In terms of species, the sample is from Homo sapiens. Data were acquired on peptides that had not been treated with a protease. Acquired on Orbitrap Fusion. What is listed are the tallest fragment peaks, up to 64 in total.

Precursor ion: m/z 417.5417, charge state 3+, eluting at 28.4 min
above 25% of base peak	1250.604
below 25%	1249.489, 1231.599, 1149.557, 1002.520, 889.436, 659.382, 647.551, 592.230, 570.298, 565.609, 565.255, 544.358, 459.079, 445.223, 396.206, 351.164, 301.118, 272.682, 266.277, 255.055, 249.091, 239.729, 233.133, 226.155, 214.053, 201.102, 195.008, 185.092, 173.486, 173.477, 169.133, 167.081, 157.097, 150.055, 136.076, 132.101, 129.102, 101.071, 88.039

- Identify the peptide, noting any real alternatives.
  TM(ox)LDDDKRQL [very strong]

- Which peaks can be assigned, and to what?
  parent (1250.604), y8 (1002.520), y5 (659.382), y9 (1149.557), y7 (889.436), y4 (544.358), y7++ (445.223), b5 (592.230), parent-CH4SO+++ (396.206), b2-CH4SO (185.092), y4++ (272.682), immonium D (88.039), b2 (249.091), y1 (132.101), immonium Q (101.071)

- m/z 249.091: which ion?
  Identity of m/z 249.091: b2 - the first 2 residues (TM), charge 1+.

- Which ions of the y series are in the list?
  y1, y4, y5, y7, y8 and y9.